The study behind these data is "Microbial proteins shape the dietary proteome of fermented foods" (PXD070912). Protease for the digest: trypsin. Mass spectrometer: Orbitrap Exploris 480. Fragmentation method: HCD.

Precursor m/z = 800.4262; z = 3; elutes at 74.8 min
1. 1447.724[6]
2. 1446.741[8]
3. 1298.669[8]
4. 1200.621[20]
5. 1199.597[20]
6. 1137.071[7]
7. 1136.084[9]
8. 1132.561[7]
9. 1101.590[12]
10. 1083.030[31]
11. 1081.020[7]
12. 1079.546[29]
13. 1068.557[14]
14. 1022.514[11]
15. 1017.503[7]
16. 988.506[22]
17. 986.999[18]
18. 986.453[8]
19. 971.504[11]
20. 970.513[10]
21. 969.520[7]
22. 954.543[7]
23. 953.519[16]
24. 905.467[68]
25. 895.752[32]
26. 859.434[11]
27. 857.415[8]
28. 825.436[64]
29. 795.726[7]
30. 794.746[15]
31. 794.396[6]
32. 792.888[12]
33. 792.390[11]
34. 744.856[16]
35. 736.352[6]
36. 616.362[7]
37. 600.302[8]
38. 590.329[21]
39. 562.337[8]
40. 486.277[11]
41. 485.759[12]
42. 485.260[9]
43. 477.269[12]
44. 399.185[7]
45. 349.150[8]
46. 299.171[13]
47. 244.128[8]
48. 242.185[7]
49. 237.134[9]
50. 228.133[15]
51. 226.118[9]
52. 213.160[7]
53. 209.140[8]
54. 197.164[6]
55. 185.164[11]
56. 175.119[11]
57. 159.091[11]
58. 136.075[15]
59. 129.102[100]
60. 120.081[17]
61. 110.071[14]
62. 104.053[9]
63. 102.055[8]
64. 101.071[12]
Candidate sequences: {"KINAYPSVDLVMDKPNGPVWR": "99%"}
Modifications: none | Chemical formula: C109H171N29O30S | Calculated mass: 2398.2467 Da | Mass error: +4.2 ppm | Specificity: one end was not made by the enzyme
Labelled peaks: 104.053 = imm. M | 136.075 = imm. Y | 159.091 = imm. W | 175.119 = y1 | 185.164 = internal LV-CO | 213.160 = internal LV | 228.133 = internal IN | 242.185 = b2 | 244.128 = internal DK | 299.171 = internal INA | 349.150 = internal NAY | 399.185 = internal PSVD | 477.269 = y8 2+ | 562.337 = a5 | 590.329 = b5 | 600.302 = y10 2+ | 794.746 = parent-NH3 3+ | 825.436 = y7 | 905.467 = y16 2+ | 986.999 = y17 2+ | 988.506 = b9 | 1022.514 = y18 2+ | 1068.557 = y9 | 1079.546 = y19 2+ | 1101.590 = b10 | 1136.084 = y20 2+ | 1199.597 = y10 | 1298.669 = y11 | 1446.741 = b13